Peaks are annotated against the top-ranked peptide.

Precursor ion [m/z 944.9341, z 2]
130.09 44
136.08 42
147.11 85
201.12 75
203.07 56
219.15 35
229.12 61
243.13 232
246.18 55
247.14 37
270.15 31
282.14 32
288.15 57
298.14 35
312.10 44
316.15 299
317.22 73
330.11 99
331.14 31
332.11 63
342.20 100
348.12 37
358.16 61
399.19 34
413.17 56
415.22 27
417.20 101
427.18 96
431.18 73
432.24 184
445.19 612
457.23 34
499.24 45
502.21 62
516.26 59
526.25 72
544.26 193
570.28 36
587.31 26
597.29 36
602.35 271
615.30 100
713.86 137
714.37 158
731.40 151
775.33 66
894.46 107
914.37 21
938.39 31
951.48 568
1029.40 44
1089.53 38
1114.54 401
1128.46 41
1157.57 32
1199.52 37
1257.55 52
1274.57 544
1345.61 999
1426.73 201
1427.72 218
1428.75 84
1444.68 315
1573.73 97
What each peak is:
147.11  y1 +K
246.18  y2 +V
317.22  y3 +A
432.24  y4 +D
602.35  y6 +GI
731.40  y7 +E
894.46  y8 +Y
951.48  y9 +G
1114.54  y10 +Y
1274.57  y11 +C[+57.0215]
1345.61  y12 +A
1444.68  y13 +V
1573.73  y14 +E
203.07  b2 +SD
316.15  b3 +I
445.19  b4 +E
544.26  b5 +V
615.30  b6 +A
775.33  b7 +C[+57.0215]
938.39  b8 +Y
130.09  y1-NH3
415.22  y4-NH3
714.37  y7-NH3
1257.55  y11-NH3
298.14  b3-H2O
427.18  b4-H2O
526.25  b5-H2O
597.29  b6-H2O
288.15  a3
417.20  a4
516.26  a5
587.31  a6
201.12  int(DI-CO)
229.12  int(DI)
243.13  int(IE)
331.14  int(VAC[+57.0215])
342.20  int(IEV)
358.16  int(DIE)
457.23  int(DIEV)
136.08  imm Y
ID: SDIEVAC[+57.0215]YGYEGIDAVK
Conf.: 0.99
Modified residues: carbamidomethylation on C7
Molecular formula: C82H125N19O30S
Error: -1.3 ppm
Backbone bonds with an ion: 14 of 16
Neutral mass: 1887.854 Da

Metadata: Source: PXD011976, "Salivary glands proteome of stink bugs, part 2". This sample is of Nezara viridula origin. Experimental condition: material: salivary glands; sex and stage: mature female; extract: soluble protein extract, trypsin digest. Enzyme used for proteolysis: trypsin. These spectra were measured on Q Exactive Plus.